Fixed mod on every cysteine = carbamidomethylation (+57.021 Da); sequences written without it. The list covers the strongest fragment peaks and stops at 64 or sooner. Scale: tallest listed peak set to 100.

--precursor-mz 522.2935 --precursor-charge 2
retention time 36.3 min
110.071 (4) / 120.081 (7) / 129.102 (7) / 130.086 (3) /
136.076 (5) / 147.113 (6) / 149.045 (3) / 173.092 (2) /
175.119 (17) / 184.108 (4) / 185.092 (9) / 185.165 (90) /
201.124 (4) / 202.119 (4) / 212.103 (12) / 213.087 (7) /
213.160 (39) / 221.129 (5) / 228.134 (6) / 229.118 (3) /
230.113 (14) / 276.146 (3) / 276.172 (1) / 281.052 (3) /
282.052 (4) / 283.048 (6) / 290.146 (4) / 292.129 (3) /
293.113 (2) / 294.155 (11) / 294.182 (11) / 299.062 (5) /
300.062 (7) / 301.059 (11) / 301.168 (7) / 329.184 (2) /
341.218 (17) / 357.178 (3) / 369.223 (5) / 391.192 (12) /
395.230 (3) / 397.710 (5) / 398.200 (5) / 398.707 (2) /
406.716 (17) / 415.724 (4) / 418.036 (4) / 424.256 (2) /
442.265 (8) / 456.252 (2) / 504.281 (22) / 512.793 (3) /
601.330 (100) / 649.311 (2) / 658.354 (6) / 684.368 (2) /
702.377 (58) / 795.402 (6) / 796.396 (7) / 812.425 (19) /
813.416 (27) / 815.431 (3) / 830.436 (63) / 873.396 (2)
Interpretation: LVQTPLTDR selected as M+1 (0.90)
Theoretical neutral mass: 1041.5819 Da
Cleavages seen: 7 of 8
Protein match: Cytoplasmic dynein 1 heavy chain 1 (DYNC1H1, Q14204)
Precursor neutral mass: 1042.572 Da (M+1 peak)
Order taken from the database: L1-V2
Peak annotations:
175.119	y1
185.165	a2
202.119	internal QT-28
212.103	internal QT-18
213.160	b2
228.134	internal VQ
230.113	internal QT
290.146	y2
301.168	y5^2
329.184	internal VQT
341.218	b3
391.192	y3
406.716	y7-18^2
415.724	y7^2
424.256	b4-18
442.265	b4
456.252	y8-18^2
504.281	y4
512.793	precursor-18^2
601.330	y5
684.368	y6-18
702.377	y6
812.425	y7-18
813.416	y7-17
830.436	y7

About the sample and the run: In terms of species, the sample is from Homo sapiens. Peptides were produced with trypsin as the protease. Fragmentation = HCD.